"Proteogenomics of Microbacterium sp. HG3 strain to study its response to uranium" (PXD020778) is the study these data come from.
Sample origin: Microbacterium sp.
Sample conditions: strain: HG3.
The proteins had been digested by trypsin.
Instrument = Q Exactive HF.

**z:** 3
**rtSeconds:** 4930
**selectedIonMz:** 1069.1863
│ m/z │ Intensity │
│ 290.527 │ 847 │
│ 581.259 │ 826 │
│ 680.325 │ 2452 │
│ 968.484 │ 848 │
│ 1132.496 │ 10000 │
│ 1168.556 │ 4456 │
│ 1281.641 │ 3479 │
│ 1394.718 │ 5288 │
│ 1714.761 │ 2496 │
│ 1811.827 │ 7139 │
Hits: {"M(+15.99)IHVDLGSVEAILPPEEQVPGEEYTHGSR": "90%"}
Chemical formula: C139H217N37O48S; Precursor mass error: -0.8 ppm; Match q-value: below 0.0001; Measured neutral mass: 3204.537 Da
Peak assignments: 1132.50 y10, 680.33 y12(2+), 1714.76 y15, 1811.83 y16, 968.48 b9, 1168.56 b11, 1281.64 b12, 1394.72 b13